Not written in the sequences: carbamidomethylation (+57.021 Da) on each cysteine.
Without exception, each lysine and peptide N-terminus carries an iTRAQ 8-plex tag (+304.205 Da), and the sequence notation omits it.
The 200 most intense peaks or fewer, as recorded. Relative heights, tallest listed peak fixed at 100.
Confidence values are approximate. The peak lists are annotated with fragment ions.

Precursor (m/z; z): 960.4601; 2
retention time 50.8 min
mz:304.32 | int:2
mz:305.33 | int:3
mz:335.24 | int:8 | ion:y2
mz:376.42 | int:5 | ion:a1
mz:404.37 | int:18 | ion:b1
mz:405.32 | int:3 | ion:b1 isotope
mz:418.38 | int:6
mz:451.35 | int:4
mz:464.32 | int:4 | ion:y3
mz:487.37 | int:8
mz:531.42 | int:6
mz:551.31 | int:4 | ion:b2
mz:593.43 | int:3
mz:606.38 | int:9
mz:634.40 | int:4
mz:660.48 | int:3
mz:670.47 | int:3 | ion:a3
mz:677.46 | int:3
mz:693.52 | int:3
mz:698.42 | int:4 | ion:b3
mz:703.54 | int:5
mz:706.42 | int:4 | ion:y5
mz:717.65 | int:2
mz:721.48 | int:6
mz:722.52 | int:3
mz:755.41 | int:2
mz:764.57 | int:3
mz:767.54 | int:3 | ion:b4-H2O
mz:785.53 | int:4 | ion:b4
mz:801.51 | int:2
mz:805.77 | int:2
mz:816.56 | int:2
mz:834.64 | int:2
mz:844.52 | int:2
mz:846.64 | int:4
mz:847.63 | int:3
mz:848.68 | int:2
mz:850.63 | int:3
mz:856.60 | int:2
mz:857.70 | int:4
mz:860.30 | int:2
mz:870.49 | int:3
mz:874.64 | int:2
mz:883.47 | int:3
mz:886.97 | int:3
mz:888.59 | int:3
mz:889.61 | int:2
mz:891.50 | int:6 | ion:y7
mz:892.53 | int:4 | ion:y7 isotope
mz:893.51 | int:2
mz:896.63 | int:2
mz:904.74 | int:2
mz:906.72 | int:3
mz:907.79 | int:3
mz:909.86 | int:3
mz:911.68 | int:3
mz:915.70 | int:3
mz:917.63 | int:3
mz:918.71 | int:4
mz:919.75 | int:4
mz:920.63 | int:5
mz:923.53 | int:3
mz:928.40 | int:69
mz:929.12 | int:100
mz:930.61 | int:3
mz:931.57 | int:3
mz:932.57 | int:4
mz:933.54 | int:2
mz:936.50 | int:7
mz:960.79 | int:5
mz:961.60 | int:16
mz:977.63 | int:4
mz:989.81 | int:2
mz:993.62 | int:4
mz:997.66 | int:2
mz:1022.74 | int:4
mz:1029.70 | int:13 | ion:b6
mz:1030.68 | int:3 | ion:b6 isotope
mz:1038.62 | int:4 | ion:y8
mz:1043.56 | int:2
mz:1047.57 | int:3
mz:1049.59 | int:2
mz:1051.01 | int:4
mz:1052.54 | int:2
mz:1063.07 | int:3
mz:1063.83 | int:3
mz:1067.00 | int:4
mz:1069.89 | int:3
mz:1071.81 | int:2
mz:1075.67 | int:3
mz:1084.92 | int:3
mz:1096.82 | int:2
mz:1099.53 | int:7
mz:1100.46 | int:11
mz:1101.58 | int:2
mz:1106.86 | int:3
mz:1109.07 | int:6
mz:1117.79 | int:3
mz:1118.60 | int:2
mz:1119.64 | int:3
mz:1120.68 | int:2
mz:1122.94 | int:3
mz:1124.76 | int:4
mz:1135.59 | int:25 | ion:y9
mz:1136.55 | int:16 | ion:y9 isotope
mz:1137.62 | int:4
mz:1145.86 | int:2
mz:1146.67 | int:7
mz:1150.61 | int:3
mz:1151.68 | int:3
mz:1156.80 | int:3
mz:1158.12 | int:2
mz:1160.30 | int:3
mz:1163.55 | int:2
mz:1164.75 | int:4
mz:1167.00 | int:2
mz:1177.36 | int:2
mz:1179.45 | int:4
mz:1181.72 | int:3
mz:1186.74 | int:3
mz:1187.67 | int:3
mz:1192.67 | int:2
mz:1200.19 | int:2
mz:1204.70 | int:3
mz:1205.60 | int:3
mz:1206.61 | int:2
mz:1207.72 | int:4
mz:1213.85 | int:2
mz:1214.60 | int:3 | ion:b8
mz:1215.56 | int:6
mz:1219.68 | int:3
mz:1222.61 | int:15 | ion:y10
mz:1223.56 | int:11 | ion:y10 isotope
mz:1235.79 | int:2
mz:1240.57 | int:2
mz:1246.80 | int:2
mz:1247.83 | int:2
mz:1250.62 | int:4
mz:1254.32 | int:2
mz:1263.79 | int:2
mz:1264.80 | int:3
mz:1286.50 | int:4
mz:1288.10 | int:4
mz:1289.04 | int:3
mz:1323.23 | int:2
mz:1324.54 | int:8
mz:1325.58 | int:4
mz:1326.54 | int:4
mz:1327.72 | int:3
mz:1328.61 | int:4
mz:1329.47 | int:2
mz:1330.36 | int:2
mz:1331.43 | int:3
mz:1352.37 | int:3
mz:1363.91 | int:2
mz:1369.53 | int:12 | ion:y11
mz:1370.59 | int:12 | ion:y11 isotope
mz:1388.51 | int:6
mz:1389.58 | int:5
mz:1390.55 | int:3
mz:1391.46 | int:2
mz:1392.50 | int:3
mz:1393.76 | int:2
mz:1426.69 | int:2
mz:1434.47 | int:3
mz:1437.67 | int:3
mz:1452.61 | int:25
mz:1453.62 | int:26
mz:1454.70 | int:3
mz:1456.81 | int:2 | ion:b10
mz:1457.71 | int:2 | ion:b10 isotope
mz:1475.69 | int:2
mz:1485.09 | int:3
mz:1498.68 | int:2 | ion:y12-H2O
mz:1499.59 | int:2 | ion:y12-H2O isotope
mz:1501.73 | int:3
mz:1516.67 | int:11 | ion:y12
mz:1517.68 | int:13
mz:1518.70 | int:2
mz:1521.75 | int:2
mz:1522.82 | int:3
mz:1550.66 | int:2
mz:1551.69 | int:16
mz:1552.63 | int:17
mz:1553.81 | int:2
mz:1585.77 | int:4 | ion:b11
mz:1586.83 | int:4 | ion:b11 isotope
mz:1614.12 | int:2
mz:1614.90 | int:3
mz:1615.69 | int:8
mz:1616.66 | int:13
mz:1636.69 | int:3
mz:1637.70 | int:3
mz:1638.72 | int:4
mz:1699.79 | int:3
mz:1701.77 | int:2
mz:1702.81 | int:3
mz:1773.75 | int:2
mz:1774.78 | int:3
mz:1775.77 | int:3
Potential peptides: {"VM(ox)FSPFGQIEECR": 0.90}
Elemental formula: C77[13C]7H130N21[15N]O25S2
Precursor mass error: -8.7 ppm
Backbone bonds with an ion: 9 of 12
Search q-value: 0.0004
Residues whose order the peaks leave open: G7-Q8, I9-E10, C12-R13

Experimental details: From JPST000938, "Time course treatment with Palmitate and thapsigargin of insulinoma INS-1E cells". Species of origin: Rattus rattus. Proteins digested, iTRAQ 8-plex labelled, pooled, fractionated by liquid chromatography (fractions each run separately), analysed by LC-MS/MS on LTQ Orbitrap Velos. Sample conditions: material: INS-1E insulinoma cells; strain: INS-1E. Protease: trypsin. Spectra were acquired by CID fragmentation; the instrument was LTQ Orbitrap Velos. MS2 resolution: low (0.5 m/z tolerance).